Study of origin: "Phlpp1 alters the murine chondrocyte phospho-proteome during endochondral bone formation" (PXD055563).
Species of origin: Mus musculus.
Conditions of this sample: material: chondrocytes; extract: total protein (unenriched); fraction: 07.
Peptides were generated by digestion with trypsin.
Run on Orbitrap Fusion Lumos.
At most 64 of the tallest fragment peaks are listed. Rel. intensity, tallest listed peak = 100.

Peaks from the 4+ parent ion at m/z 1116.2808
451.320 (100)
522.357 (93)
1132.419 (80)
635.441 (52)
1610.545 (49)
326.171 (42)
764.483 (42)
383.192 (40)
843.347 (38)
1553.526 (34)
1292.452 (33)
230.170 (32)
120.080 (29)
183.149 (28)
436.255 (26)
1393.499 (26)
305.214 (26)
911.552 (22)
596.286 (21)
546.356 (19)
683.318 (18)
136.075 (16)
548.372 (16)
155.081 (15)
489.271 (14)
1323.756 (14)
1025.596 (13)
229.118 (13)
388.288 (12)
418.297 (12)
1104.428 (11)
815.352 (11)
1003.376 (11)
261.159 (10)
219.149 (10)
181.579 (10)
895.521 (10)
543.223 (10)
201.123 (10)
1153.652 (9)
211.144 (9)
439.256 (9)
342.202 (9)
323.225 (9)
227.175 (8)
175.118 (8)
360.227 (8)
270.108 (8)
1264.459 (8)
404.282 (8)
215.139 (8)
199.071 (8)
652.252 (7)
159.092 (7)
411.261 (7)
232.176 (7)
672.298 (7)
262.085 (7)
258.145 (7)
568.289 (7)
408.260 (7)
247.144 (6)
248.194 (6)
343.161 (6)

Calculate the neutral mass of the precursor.
It is 4461.094 Da, since (m/z − 1.00728) × 4 gives that value.

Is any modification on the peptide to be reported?
Yes - a TMTpro tag on the N-terminus, carbamidomethylation on C2, carbamidomethylation on C4, carbamidomethylation on C5, carbamidomethylation on C7, carbamidomethylation on C9 and a TMTpro tag on K33.

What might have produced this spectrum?
- (tmtpro)-MC(cam)SC(cam)C(cam)EC(cam)TC(cam)GPIDILFVLDSSESIGLQNFEIAK(tmtpro) - 99%

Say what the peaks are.
y1+ (451.320), y2+ (522.357), y3+ (635.441), y4+ (764.483), y5+ (911.552), y6+ (1025.596), y7+ (1153.652), y9+ (1323.756), b1+ (436.255), b2+ (596.286), b3+ (683.318), b4+ (843.347), b5+ (1003.376), b6+ (1132.419), b7+ (1292.452), b8+ (1393.499), b9+ (1553.526), b10+ (1610.545), a1+ (408.260), a2+ (568.289), a4+ (815.352), a6+ (1104.428), a7+ (1264.459), GP internal (155.081), PI-CO internal (183.149), SI internal (201.123), PI internal (211.144), FV-CO internal (219.149), IL internal (227.175), ID internal (229.118), FV internal (247.144), SIG internal (258.145), LF internal (261.159), C(cam)T internal (262.085), PID internal (326.171), IDI internal (342.202), LFV internal (360.227), GPID internal (383.192), PIDI internal (439.256), DILF internal (489.271), immonium F (120.080), whole tag (305.214)

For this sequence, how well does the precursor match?
Calculated m/z: 1116.2820; error: -1.1 ppm.